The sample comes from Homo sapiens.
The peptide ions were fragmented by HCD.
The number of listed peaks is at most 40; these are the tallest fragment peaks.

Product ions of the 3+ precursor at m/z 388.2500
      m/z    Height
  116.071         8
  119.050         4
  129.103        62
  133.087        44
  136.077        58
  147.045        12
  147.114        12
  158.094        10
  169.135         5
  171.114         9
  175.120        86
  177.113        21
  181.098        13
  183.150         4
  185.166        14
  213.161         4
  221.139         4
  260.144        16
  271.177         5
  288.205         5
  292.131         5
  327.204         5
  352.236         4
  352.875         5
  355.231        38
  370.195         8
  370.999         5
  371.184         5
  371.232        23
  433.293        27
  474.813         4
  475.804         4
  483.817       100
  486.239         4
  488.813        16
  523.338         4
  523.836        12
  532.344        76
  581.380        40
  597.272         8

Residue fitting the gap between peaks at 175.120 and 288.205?
With a residue mass of 113.084, leucine or isoleucine (L/I) matches the gap of 113.085.

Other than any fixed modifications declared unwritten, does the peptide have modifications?
None to report.

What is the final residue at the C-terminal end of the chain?
Arginine, symbol R.

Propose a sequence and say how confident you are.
{"VPTKRPPVLR": "90%"}

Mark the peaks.
175.120 (y1 +R), 288.205 (y2 +L), 581.380 (y5 +PPV), 433.293 (y7^2 +KR), 483.817 (y8^2 +T), 532.344 (y9^2 +P), 355.231 (y9^3), 158.094 (y1-17), 271.177 (y2-17), 474.813 (y8-18^2), 523.338 (y9-18^2), 169.135 (a2), 185.166 (int(VL-28)), 213.161 (int(VL)), 327.204 (int(PTK))